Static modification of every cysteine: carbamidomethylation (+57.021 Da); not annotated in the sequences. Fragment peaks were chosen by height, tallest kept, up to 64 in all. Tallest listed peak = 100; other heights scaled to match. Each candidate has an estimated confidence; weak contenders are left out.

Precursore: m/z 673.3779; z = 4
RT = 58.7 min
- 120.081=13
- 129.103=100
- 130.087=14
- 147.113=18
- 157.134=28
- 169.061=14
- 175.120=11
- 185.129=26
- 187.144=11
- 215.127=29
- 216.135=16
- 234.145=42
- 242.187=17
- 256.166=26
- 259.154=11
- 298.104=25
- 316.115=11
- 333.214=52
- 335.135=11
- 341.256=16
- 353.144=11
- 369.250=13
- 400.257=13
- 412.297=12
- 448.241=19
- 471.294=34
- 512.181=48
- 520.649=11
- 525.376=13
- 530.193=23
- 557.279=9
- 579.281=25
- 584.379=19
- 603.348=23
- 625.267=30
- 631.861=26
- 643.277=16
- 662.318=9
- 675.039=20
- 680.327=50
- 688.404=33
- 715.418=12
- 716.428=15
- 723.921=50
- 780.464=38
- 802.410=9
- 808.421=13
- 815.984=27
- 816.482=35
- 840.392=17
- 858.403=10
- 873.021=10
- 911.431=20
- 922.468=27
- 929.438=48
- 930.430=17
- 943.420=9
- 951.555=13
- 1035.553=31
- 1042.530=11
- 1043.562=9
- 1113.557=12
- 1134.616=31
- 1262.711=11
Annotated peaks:
129.103,y1-H2O
130.087,y1-NH3
147.113,y1
157.134,internal AL-CO
169.061,b2-H2O
185.129,internal AL
216.135,y2-H2O
234.145,y2
242.187,internal LK
256.166,internal ALA
298.104,b3-H2O
316.115,b3
333.214,y3
341.256,internal IKV
369.250,internal ALAL
400.257,internal LKSA
448.241,y4
520.649,y14+++
530.193,b5-H2O
557.279,b11-H2O++
579.281,y5
631.861,y11++
643.277,b6-H2O
662.318,y6-H2O
680.327,y6
688.404,y12++
723.921,y13++
780.464,y14++
808.421,y7
815.984,y15++
816.482,y15++ M+1
858.403,b8-H2O
922.468,y8
929.438,b9-H2O
930.430,b9-NH3
951.555,y18++
1035.553,y9
1042.530,b10-H2O
1113.557,b11-H2O
1134.616,y10
1262.711,y11
Match: EGEMTLKSALALAIKVLNKTMDVSK
Assignment confidence: 0.99
Calculated monoisotopic mass: 2689.4758 Da
Mass error: +2.5 ppm
Matched intensity: 72%
Protein match: Proteasome subunit alpha type-4 (PSMA4, P25789)
Residues: 181-205
Order not fixed by the main ion series: E1-E3, M4-K7, S8-L10

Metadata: Derived from Homo sapiens. Enzyme: trypsin. The spectra were recorded with HCD fragmentation.